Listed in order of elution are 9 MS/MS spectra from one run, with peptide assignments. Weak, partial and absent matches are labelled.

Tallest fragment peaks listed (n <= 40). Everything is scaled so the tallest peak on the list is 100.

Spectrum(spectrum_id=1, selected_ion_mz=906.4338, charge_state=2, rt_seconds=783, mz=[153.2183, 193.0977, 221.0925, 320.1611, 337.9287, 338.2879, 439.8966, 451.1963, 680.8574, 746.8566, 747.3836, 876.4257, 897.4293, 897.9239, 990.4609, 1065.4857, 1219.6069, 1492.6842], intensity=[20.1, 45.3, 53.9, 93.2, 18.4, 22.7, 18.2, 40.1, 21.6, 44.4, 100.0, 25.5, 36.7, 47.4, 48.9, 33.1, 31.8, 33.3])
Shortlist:
* GYVASDTKNEPAKGC(+57.02)SK (0.90)
Calculated mass: 1810.8520 Da; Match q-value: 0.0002
Fragment ions: 193.0977 -> a2, 221.0925 -> b2, 320.1611 -> b3, 451.1963 -> y4, 746.8566 -> y14 2+, 747.3836 -> y7, 876.4257 -> y8, 897.4293 -> precursor-H2O 2+, 897.9239 -> precursor-NH3 2+, 990.4609 -> y9, 1065.4857 -> b10, 1219.6069 -> y11

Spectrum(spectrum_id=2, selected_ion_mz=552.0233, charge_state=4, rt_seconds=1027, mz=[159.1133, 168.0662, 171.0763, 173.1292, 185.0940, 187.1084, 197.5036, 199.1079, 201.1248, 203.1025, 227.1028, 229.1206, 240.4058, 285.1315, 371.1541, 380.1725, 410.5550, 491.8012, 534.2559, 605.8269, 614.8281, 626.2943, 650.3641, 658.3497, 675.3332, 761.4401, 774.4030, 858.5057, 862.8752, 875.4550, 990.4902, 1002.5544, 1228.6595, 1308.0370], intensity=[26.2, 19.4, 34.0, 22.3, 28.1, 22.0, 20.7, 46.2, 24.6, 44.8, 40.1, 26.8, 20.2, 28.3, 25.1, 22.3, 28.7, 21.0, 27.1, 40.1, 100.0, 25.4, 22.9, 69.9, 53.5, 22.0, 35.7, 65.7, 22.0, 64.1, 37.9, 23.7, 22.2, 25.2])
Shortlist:
* TESVTSGPMSPEGSPSKSPSKK (0.60)
Fragment ions: 203.1025 -> a2, 371.1541 -> int. SPEG, 605.8269 -> y12-H2O 2+, 614.8281 -> y12 2+, 658.3497 -> y13 2+, 761.4401 -> y7, 858.5057 -> y8, 1002.5544 -> y10, 1228.6595 -> y12

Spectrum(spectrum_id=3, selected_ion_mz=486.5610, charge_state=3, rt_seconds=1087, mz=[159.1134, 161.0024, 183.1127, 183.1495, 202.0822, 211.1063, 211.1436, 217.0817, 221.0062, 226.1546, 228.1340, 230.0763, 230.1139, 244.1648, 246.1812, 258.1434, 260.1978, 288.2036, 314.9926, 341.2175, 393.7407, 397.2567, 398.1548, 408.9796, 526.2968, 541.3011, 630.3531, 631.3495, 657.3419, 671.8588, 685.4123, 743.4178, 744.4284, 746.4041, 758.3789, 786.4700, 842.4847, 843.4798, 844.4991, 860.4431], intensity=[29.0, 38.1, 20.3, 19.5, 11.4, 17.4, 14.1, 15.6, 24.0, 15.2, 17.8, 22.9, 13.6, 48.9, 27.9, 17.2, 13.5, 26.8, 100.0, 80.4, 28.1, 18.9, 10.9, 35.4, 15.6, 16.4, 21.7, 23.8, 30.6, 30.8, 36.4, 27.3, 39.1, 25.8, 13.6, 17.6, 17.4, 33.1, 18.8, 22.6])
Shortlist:
* INDENNTMEHIK (0.90)
Calculated mass: 1456.6616 Da; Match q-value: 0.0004
Fragment ions: 211.1063 -> b2-NH3, 228.1340 -> b2, 260.1978 -> y2, 397.2567 -> y3, 526.2968 -> y4, 657.3419 -> y5, 758.3789 -> y6

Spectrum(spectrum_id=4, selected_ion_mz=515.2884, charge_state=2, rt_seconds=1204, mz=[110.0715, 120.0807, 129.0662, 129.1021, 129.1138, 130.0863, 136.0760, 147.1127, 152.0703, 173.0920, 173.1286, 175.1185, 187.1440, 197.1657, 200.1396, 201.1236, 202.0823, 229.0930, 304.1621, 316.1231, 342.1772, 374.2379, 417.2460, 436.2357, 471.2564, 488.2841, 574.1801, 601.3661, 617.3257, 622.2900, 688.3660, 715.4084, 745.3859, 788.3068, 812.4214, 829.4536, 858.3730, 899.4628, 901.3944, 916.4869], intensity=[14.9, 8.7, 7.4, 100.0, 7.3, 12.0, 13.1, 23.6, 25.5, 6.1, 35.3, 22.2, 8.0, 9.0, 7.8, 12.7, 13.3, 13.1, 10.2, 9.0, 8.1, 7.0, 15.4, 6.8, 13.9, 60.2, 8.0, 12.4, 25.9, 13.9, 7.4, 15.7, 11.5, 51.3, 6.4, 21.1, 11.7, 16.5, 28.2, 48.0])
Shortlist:
* ISNNINNLK (0.98)
Calculated mass: 1028.5615 Da; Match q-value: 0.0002
Fragment ions: 129.1021 -> y1-H2O, 130.0863 -> y1-NH3, 147.1127 -> y1, 173.1286 -> a2, 201.1236 -> b2, 316.1231 -> int. SNN, 342.1772 -> int. NNI, 374.2379 -> y3, 471.2564 -> y4-NH3, 488.2841 -> y4, 601.3661 -> y5, 715.4084 -> y6, 812.4214 -> y7-NH3, 829.4536 -> y7, 899.4628 -> y8-NH3, 916.4869 -> y8

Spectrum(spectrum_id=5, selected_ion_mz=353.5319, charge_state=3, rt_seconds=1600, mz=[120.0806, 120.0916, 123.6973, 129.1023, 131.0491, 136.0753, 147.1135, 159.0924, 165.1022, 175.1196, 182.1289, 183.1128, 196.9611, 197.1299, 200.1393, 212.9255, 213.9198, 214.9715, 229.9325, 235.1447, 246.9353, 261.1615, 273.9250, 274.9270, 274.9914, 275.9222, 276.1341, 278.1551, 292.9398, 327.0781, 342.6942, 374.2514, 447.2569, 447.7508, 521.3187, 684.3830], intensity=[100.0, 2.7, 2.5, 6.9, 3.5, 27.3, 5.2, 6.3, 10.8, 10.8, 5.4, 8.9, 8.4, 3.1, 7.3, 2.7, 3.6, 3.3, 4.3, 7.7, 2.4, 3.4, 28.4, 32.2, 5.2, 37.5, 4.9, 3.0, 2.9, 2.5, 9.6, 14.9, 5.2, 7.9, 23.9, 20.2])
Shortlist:
* FQVYFAKR (0.99)
Calculated mass: 1057.5709 Da; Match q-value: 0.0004
Fragment ions: 120.0806 -> F immonium, 136.0753 -> Y immonium, 175.1196 -> y1, 200.1393 -> int. AK, 261.1615 -> y4 2+, 276.1341 -> b2, 342.6942 -> y5 2+, 374.2514 -> y3, 447.7508 -> y7-NH3 2+, 521.3187 -> y4, 684.3830 -> y5

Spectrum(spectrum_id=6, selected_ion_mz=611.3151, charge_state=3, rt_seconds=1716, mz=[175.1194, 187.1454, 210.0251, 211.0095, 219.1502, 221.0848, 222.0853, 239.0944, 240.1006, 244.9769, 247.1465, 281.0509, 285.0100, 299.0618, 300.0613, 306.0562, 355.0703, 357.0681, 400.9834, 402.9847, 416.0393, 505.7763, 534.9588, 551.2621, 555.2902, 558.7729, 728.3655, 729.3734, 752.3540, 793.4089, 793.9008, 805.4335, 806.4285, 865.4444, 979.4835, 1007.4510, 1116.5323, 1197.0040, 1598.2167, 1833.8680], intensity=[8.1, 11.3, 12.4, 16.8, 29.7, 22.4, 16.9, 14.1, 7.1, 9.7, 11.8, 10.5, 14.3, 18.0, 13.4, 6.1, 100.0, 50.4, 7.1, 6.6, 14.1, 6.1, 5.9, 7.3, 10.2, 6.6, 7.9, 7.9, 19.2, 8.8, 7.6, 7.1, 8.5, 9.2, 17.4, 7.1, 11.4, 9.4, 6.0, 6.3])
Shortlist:
* VFINELHNISNTSSTR (0.90)
Calculated mass: 1830.9224 Da; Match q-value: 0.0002
Fragment ions: 175.1194 -> y1, 219.1502 -> a2, 247.1465 -> b2, 558.7729 -> y10 2+, 752.3540 -> y7, 793.4089 -> y14 2+, 865.4444 -> y8, 979.4835 -> y9, 1116.5323 -> y10

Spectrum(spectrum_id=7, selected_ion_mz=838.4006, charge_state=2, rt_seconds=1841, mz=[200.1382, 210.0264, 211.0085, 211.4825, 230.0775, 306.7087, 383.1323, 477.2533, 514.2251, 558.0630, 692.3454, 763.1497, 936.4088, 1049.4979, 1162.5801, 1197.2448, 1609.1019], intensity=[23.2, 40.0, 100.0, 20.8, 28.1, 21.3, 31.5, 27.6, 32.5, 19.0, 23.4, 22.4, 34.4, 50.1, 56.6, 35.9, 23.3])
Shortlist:
* DNGNIIIEDTNGLC(+57.02)K (0.90)
Calculated mass: 1674.7883 Da; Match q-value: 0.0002
Fragment ions: 230.0775 -> b2, 383.1323 -> b4-H2O, 477.2533 -> y4, 514.2251 -> b5, 692.3454 -> y6, 936.4088 -> y8, 1049.4979 -> y9, 1162.5801 -> y10

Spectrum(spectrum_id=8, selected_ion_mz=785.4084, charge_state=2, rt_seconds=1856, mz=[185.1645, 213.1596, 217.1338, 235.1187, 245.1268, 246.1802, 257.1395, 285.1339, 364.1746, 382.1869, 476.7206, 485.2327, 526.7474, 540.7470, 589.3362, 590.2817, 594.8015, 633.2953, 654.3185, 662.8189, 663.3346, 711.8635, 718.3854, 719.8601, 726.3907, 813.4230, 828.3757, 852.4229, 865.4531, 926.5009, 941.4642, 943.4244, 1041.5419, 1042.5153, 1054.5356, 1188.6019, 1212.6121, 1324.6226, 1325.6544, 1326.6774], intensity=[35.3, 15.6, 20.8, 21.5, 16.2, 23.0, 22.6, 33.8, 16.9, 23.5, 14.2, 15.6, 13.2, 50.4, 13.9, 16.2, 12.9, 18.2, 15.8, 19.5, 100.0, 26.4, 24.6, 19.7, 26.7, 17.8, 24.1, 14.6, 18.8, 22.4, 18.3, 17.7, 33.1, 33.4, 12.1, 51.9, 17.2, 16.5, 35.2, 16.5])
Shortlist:
* KAYENVFPNNFVK (0.90)
Calculated mass: 1568.7987 Da; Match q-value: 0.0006
Fragment ions: 246.1802 -> y2, 662.8189 -> b11 2+, 718.3854 -> y6, 852.4229 -> b7, 865.4531 -> y7, 1324.6226 -> b11
Another precursor seems to contribute: MPEGTLIC(+57.02)NLEHR/2 at m/z 785.38, with 828.3757 -> y6, 941.4642 -> y7, 1054.5356 -> y8, 1212.6121 -> y10

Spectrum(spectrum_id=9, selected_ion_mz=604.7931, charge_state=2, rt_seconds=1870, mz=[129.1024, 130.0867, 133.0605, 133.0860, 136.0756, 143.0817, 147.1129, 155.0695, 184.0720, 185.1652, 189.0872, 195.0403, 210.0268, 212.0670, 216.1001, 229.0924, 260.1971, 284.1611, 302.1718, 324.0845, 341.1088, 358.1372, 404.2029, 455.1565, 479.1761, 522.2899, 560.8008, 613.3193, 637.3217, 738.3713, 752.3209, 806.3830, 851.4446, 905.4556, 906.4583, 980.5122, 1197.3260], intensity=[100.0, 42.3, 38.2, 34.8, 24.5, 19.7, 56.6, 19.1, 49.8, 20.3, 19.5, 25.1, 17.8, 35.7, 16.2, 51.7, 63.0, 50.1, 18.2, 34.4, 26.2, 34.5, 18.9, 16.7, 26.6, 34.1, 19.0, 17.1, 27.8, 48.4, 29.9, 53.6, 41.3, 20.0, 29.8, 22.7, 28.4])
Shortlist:
* NNELTDFDIK (0.99)
Calculated mass: 1207.5721 Da; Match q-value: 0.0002
Fragment ions: 129.1024 -> y1-H2O, 130.0867 -> y1-NH3, 147.1129 -> y1, 212.0670 -> b2-NH3, 229.0924 -> b2, 260.1971 -> y2, 341.1088 -> b3-NH3, 358.1372 -> b3, 479.1761 -> int. TDFD, 522.2899 -> y4, 637.3217 -> y5, 738.3713 -> y6, 851.4446 -> y7, 980.5122 -> y8

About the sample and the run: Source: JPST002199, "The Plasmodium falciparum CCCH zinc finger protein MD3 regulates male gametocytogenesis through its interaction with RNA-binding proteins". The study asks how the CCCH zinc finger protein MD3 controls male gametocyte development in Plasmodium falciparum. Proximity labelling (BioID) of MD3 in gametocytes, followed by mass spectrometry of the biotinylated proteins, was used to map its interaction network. Recorded for this sample: organism: Plasmodium falciparum. Proteins were cut into peptides with trypsin. Peptides were fragmented with HCD.